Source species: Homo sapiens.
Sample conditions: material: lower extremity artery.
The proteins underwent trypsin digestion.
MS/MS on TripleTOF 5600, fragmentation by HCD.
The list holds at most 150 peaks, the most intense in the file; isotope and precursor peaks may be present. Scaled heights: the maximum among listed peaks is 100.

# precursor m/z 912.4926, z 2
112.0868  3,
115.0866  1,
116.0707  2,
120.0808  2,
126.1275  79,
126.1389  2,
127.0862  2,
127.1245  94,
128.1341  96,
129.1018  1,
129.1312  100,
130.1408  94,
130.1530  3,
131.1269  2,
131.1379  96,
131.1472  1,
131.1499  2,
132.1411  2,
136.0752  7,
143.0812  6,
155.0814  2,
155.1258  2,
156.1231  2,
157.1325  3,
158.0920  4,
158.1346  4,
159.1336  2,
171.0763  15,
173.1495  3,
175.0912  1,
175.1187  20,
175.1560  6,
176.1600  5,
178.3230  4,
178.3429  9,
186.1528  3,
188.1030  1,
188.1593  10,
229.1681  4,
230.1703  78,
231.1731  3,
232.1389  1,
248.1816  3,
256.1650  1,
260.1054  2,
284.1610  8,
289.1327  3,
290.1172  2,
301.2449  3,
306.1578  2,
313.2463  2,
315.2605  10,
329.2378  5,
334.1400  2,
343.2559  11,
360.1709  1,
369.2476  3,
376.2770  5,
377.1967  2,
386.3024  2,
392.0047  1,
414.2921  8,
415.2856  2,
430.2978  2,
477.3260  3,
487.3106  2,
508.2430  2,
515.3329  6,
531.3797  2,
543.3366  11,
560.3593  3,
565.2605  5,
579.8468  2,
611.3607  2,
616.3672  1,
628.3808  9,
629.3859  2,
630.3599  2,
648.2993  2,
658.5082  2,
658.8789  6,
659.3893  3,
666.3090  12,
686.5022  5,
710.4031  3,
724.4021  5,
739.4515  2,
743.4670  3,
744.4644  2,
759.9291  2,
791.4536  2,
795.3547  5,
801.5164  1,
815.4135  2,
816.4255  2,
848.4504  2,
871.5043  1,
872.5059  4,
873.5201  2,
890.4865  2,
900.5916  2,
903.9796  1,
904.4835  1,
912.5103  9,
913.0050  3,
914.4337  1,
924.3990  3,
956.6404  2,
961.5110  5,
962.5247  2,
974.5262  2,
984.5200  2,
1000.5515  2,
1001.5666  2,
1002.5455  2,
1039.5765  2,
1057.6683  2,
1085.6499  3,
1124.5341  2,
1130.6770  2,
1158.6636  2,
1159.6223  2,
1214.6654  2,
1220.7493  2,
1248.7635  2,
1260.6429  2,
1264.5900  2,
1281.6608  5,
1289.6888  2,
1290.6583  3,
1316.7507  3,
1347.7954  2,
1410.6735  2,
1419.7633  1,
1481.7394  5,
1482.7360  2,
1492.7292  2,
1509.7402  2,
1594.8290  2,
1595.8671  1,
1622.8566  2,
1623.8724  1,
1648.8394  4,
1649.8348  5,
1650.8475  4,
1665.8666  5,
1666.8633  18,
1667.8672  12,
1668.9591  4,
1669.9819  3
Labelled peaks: 175.1187 [y1], 306.1578 [y2], 377.1967 [y3], 508.2430 [y4], 565.2605 [y5], 666.3090 [y6], 795.3547 [y7], 924.3990 [y8], 1281.6608 [y9], 1410.6735 [y10], 1481.7394 [y11], 343.2559 [b1], 414.2921 [b2], 543.3366 [b3], 900.5916 [b4], 1158.6636 [b6], 579.8468 [b6++], 630.3599 [b7++], 1316.7507 [b8], 658.8789 [b8++], 724.4021 [b9++], 759.9291 [b10++], 1649.8348 [b11], 158.0920 [y1-NH3], 289.1327 [y2-NH3], 360.1709 [y3-NH3], 648.2993 [y6-H2O], 816.4255 [b11-H2O++], 315.2605 [a1], 386.3024 [a2], 515.3329 [a3], 903.9796 [precursor-NH3++], 260.1054 [int GMA], 290.1172 [int TGM], 112.0868 [Imm-R-NH3], 230.1703 [whole tag], 126.1275 [reporter ion], 127.1245 [reporter ion], 128.1341 [reporter ion], 129.1312 [reporter ion], 130.1408 [reporter ion], 131.1379 [reporter ion], 131.1472 [reporter ion], 131.1499 [reporter ion], 132.1411 [reporter ion iso1], 231.1731 [whole tag iso1], 904.4835 [precursor-NH3++ iso1], 1482.7360 [y11 iso1], 1650.8475 [b11 iso1]
Peptide call: [TMT6plex]-LAEK[TMT6plex]EETGMAMR
Chance of being right: 99%
Modifications: a TMT 6/10/11-plex tag on the N-terminus and a TMT 6/10/11-plex tag on K4 | Calculated mass: 1822.9687 Da | Precursor error: +1.1 ppm | Explained intensity: 71% | Bonds covered: 11 of 11 | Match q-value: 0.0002 | Source protein: Protein-glutamine gamma-glutamyltransferase 2 (TGM2, P21980) | Location: 465-476 | Species: Homo sapiens | Neutral mass: 1822.971 Da